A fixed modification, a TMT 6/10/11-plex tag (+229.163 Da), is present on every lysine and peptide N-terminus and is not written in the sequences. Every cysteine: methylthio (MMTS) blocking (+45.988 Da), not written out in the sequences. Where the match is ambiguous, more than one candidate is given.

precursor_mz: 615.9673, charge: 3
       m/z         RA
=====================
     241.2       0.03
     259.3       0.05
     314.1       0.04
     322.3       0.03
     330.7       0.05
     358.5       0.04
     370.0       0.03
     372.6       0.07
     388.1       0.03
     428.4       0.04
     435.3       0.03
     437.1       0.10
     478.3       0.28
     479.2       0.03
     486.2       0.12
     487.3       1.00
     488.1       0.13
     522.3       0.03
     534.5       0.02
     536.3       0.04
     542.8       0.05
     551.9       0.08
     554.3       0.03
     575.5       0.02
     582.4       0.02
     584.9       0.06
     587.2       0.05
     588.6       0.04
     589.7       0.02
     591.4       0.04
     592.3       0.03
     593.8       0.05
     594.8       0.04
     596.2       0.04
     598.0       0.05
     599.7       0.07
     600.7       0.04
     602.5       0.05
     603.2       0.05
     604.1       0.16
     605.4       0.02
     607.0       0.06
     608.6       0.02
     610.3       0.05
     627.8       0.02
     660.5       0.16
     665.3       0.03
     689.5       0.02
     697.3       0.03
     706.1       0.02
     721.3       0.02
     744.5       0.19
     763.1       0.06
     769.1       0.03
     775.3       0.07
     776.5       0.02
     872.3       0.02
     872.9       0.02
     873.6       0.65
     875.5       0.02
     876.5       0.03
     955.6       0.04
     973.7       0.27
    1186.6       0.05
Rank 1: GAQEEEPTDPQLM[+15.9949]R
Est. probability: 99%
Modified residues: oxidation on M13; Formula: C73[13C]4H125N20[15N]O29S; Cleavages seen: 8 of 13; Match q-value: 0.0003; Protein match: Pre-B-cell leukemia transcription factor 1 (PBX1, P40424); Protein's organism: Homo sapiens; Order not fixed by the main ion series: G1-A2, Q3-E5, P10-Q11, M13-R14
Peak labels: a1 at 259.3; y2 at 322.3; b2 at 358.5; y3 at 435.3; y8-H2O++ at 478.3; b3 or b7++ at 486.2; y8++ at 487.3; b8++ at 536.3; y9++ at 551.9; y5 at 660.5; b5 at 744.5; b12++ at 763.1; b6 at 873.6; y7 at 876.5; y8 at 973.7; b9 at 1186.6

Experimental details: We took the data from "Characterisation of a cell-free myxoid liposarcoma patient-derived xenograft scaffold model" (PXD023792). The sample was prepared from Homo sapiens. Decellularised scaffolds were homogenised, lysed in SDS/TEAB, reduced, alkylated (MMTS) and trypsin-digested by FASP, then TMT-labelled and analysed by LC-MS/MS on an Orbitrap Fusion. Experimental condition: material: decellularised tumour scaffold; clinical group: myxoid liposarcoma. The proteins were cleaved with trypsin. Peptides were fragmented with CID and the spectra were recorded on Orbitrap Fusion. Fragment masses are of low resolution, good to about 0.5 m/z.